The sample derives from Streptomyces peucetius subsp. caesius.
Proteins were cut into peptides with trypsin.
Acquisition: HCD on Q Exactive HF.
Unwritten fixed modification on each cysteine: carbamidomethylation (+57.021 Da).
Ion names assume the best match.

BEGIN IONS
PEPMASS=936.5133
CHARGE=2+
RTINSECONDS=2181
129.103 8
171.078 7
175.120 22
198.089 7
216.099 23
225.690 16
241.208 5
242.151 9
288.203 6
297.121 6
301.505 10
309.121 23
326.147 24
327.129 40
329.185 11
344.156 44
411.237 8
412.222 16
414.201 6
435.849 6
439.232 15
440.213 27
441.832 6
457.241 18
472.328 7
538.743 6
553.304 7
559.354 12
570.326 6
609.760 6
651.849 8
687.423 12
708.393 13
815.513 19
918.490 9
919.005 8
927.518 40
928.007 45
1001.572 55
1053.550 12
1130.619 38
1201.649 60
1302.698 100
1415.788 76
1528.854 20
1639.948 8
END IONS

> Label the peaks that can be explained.
  175.120 y1
  198.089 b2-18
  216.099 b2
  242.151 QI internal
  288.203 y2
  326.147 b3-18
  327.129 b3-17
  329.185 SQI internal
  344.156 b3
  439.232 b4-18
  440.213 b4-17
  457.241 b4
  472.328 y4
  553.304 b5-17
  559.354 y5
  570.326 b5
  651.849 y12^2+
  687.423 y6
  708.393 y13^2+
  815.513 y7
  927.518 prec-18^2+
  928.007 prec-17^2+
  1001.572 y9
  1130.619 y10
  1201.649 y11
  1302.698 y12
  1415.788 y13
  1528.854 y14

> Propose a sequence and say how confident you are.
QSQILTAEGEKQSAILR
Confidence: high, 99%